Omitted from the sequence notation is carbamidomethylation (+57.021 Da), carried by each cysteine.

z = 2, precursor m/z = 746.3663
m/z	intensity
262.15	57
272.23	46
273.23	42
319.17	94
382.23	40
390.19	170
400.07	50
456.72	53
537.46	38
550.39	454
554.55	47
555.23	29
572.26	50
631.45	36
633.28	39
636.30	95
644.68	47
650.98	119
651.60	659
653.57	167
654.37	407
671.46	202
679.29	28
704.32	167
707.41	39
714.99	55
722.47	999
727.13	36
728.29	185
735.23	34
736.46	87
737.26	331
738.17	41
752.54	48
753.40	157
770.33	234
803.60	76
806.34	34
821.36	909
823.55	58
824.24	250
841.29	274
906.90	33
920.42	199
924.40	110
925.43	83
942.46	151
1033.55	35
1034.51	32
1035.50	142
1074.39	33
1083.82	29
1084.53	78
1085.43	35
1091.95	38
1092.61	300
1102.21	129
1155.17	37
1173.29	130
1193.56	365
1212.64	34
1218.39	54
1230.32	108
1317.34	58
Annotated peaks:
mz,ion
722.47,y7
821.36,y8
651.60,y6
550.39,y5
1193.56,y12
737.26,p-H2O 2+
1092.61,y11
841.29,b9
824.24,b9-NH3
770.33,b8
671.46,b7
920.42,y9
390.19,y4
704.32,y7-H2O
753.40,b8-NH3
942.46,b10
1035.50,y10
1173.29,b12
924.40,b10-H2O
1230.32,b13
319.17,y3
1084.53,b11-H2O
823.55,b9-H2O
262.15,y2
400.07,b4
572.26,b6
752.54,b8-H2O
382.23,b4-H2O
633.28,y6-H2O
1212.64,b13-H2O
555.23,b6-NH3
ID: ANITGDVVATCAGSR, probability 99%
Modified residues: only the fixed ones | Molecular formula: C59H102N20O23S | Theoretical neutral mass: 1490.7147 Da | Error: +2.2 ppm | Share of listed intensity explained: 75% | From protein: Endo-1,4-beta-xylanase A (xynA1_11, A0A136WAY2) | Location: 464-478 | Protein's organism: Anaerotignum neopropionicum

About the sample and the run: The study covers Acetobacterium wieringae and Anaerotignum neopropionicum DSM 3847. Protease for the digest: trypsin. These are CID spectra acquired on LTQ Orbitrap. Fragments were measured at unit resolution, so match them within 0.5 m/z.